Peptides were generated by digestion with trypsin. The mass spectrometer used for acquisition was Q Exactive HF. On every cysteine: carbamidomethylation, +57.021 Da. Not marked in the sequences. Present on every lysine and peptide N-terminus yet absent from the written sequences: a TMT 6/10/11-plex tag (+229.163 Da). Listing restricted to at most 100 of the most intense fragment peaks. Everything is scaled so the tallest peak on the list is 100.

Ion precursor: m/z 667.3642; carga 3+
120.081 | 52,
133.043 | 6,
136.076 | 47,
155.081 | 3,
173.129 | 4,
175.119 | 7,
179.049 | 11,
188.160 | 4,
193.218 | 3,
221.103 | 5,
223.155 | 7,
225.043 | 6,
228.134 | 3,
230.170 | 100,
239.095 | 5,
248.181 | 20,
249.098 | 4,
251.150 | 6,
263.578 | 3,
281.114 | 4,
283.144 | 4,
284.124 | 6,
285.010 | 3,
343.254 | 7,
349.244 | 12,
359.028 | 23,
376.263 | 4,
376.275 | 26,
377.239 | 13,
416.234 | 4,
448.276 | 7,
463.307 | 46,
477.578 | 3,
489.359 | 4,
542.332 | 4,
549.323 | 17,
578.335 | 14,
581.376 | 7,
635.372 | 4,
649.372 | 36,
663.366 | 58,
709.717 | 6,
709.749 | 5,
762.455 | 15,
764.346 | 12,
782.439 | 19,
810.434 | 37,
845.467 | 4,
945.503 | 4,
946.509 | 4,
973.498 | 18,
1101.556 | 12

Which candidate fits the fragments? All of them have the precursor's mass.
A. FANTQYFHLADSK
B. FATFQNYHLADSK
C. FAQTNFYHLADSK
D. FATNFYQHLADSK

Option D, FATNFYQHLADSK.

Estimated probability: 90%
Peak labels: {"376.275": "y1", "463.307": "y2", "578.335": "y3", "649.372": "y4", "762.455": "y5", "377.239": "b1", "448.276": "b2", "549.323": "b3", "663.366": "b4", "810.434": "b5", "973.498": "b6", "1101.556": "b7", "223.155": "y2-H2O^2", "349.244": "a1", "635.372": "a4", "782.439": "a5", "945.503": "a6", "251.150": "int(HL)", "120.081": "imm F", "136.076": "imm Y", "230.170": "whole tag", "946.509": "a6 13C"}